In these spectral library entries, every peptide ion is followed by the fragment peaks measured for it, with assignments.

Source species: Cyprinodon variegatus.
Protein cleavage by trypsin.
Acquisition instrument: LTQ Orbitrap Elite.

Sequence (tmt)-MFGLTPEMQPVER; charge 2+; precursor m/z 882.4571
104.053 (48) imm(M),
158.092 (47) y1-NH3,
169.134 (111),
173.150 (56),
175.119 (302) y1,
186.153 (76),
197.129 (73),
199.108 (127),
209.093 (43),
227.103 (257),
229.119 (46),
230.170 (999) whole tag,
251.248 (519),
253.242 (546),
255.248 (991),
255.261 (356),
257.268 (144),
259.262 (85),
259.275 (79),
260.107 (48),
269.125 (59),
287.135 (67) y2-NH3,
326.171 (85) internal PVE,
333.216 (394) a1,
336.138 (46),
358.143 (116) internal PEM,
361.211 (416) b1,
375.169 (50),
419.230 (39) internal FGLT,
429.089 (111),
458.208 (47),
480.284 (83) a2,
483.256 (217) y4-NH3,
486.202 (127) internal PEMQ,
500.284 (247) y4,
508.279 (156) b2,
537.305 (44) a3,
565.301 (384) b3,
587.249 (42),
628.339 (87) y5,
650.389 (193) a4,
678.384 (380) b4,
751.440 (81) a5,
759.384 (130) y6,
761.420 (44) b5-H2O,
779.433 (406) b5,
968.451 (60) y8-NH3,
977.523 (99),
985.476 (318) y8,
1005.529 (192) b7,
1046.601 (38),
1086.517 (70) y9,
1136.563 (67) b8,
1256.623 (135) y11,
1403.697 (131) y12,
1535.735 (64),
1565.751 (48),
1566.743 (75),
1592.742 (56),
1606.748 (52),
1607.785 (207),
1609.781 (445),
1670.098 (53),
1729.589 (44)
How sure: confident, 99%

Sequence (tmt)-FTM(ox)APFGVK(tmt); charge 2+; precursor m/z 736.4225
110.071 (32),
120.081 (25) imm(F),
136.076 (26),
173.149 (58),
186.153 (61),
188.160 (25),
203.183 (32),
217.134 (29),
229.167 (30),
230.170 (666) whole tag,
253.242 (839),
255.248 (999),
255.261 (492),
257.255 (485),
257.268 (295),
261.269 (213),
273.213 (41),
301.207 (33),
302.150 (49) internal PFG,
349.243 (204) a1,
376.276 (274) y1,
377.238 (147) b1,
382.242 (36),
394.265 (57),
403.351 (42),
450.292 (86) a2,
475.344 (68) y2,
478.286 (150) b2,
532.366 (173) y3,
539.341 (25),
561.323 (150) b3-CH4SO,
572.359 (26),
604.363 (52),
621.368 (53),
625.321 (58) b3,
632.359 (167) b4-CH4SO,
668.362 (28),
679.436 (71) y4,
774.471 (105),
776.486 (454) y5,
823.348 (24),
847.527 (83) y6,
849.484 (27),
876.484 (43) b6-CH4SO,
901.734 (23),
904.544 (227),
930.555 (66) y7-CH4SO,
933.501 (87) b7-CH4SO,
1031.604 (34) y8-CH4SO,
1082.285 (31),
1095.495 (34),
1178.674 (30),
1195.792 (25),
1215.518 (26),
1250.699 (42),
1252.732 (113),
1253.721 (72),
1273.156 (25),
1276.597 (27),
1406.598 (30),
1407.842 (300),
1429.233 (26),
1465.760 (27),
1480.173 (26)
How sure: confident, 99%